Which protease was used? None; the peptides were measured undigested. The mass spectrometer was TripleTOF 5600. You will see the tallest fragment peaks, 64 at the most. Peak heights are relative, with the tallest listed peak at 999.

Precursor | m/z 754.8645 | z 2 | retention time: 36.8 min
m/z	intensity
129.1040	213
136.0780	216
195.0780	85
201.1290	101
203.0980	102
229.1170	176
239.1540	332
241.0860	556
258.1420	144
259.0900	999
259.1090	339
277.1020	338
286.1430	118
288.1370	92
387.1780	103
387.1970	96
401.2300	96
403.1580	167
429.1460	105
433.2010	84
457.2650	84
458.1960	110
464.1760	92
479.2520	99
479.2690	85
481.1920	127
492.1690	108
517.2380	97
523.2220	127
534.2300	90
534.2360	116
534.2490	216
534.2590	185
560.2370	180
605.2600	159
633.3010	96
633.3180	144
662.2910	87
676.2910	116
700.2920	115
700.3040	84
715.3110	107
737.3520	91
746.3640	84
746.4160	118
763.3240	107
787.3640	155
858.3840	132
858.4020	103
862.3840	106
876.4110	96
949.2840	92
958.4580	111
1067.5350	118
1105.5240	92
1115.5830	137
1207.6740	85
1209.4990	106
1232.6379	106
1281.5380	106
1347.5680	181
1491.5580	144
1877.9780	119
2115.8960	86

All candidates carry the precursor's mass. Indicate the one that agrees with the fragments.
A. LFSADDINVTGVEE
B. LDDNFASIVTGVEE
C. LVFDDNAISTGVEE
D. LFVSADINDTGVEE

Final answer: B, LDDNFASIVTGVEE. Series b and y, matched ions: 7 for A, 12 for B, 4 for C and 8 for D.

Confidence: 99%
Assignments:
- y2, 277.1020
- y4, 433.2010
- y5, 534.2360
- y6, 633.3010
- y7, 746.4160
- b2, 229.1170
- b4, 458.1960
- b5, 605.2600
- b6, 676.2910
- b7, 763.3240
- b8, 876.4110
- b12, 1232.6379
- y2-H2O, 259.0900
- b8-H2O, 858.4020
- b9-NH3, 958.4580
- a2, 201.1290
- precursor-NH3^2+, 746.3640
- VTG internal, 258.1420
- GVE internal, 286.1430
- DDNF internal, 492.1690